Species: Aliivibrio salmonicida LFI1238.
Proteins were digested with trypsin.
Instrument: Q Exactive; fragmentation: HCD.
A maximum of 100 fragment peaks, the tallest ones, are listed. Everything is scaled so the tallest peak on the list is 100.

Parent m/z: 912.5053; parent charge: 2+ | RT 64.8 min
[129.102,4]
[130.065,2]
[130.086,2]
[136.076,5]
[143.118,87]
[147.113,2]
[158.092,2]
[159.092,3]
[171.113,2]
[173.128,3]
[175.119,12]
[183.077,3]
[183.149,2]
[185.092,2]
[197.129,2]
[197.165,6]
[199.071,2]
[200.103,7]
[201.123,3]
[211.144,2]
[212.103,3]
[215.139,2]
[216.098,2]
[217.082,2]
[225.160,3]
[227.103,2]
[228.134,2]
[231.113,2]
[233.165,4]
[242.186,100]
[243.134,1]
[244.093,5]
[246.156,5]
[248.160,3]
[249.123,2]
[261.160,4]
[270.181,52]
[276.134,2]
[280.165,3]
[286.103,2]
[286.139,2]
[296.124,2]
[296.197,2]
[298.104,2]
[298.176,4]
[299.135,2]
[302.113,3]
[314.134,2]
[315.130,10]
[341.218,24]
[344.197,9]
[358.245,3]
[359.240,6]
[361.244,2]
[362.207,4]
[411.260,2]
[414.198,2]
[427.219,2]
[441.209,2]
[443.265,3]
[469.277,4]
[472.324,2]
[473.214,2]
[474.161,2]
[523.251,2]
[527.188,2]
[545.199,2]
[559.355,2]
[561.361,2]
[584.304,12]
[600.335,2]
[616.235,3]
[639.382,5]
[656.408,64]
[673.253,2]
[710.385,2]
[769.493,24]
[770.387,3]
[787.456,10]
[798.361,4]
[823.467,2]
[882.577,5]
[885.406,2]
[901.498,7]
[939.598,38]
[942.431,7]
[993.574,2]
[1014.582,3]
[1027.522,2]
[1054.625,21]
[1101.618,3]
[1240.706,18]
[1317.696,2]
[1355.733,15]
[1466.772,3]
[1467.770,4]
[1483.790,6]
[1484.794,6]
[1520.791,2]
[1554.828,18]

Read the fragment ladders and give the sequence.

The precursor, m/z 912.5053 with charge state 2+, has neutral mass 1822.996 Da.

y ions: C-terminus first, starting mass water plus a proton (19.018):
y1 175.119: +156.101 = R
y2 246.156: +71.037 = A
y3 359.240: +113.084 = L/I
y4 472.324: +113.084 = L/I
y5 559.355: +87.031 = S
y6 656.408: +97.053 = P
y7 769.493: +113.085 = L/I
y8 882.577: +113.084 = L/I
y9 939.598: +57.021 = G
y10 1054.625: +115.027 = D
y11 1240.706: +186.081 = W
y12 1355.733: +115.027 = D
y13 1483.790: +128.057 = Q
y14 1554.828: +71.038 = A
Interval from the last y ion to the full peptide (MH+): 269.18 = tentatively L/I + R, order unknown

Series: b; read from: N-terminus; start: a proton (1.007):
b1 171.113: +170.106 = L/I with the terminal +57.02
b2 270.181: +99.068 = V
b3 341.218: +71.037 = A
b4 469.277: +128.059 = Q
b5 584.304: +115.027 = D
b6 770.387: +186.083 = W
b7 885.406: +115.019 = D
b8 942.431: +57.025 = G

This spectrum was matched to [Carbamidomethyl]-IVAQDWDGIIPSLLAR, which has a computed mass of 1822.994 Da. Caveat: nothing in these steps tells L from I.

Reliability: 0.90
Ion assignments: a2 (242.19), a1 (143.12), y6 (656.41), b2 (270.18), y9 (939.60), y7 (769.49), b3 (341.22), y10 (1054.63), y14 (1554.83), y11 (1240.71), y12 (1355.73), b5 (584.30), y1 (175.12), int AQD (315.13), int AQ (200.10), b8 (942.43), y13 13C (1484.79), y13 (1483.79), y3 (359.24), y2 (246.16), y6-NH3 (639.38), int QD (244.09), y8 (882.58), b4 (469.28), y13-NH3 13C (1467.77), int IPS (298.18), imm(W) (159.09), y13-NH3 (1466.77), int SL-CO (173.13), int IPS-H2O (280.17), int SL (201.12), b6 (770.39), int DW (302.11), int IIPS (411.26), y5 (559.36), b1 (171.11), int DGI (286.14), int VAQD (414.20), b7 (885.41), y4 (472.32), int IP-CO (183.15), int QDWD (545.20), int DWDG (474.16), int PS (185.09), int QD-CO (216.10), int IP (211.14), y1-NH3 (158.09)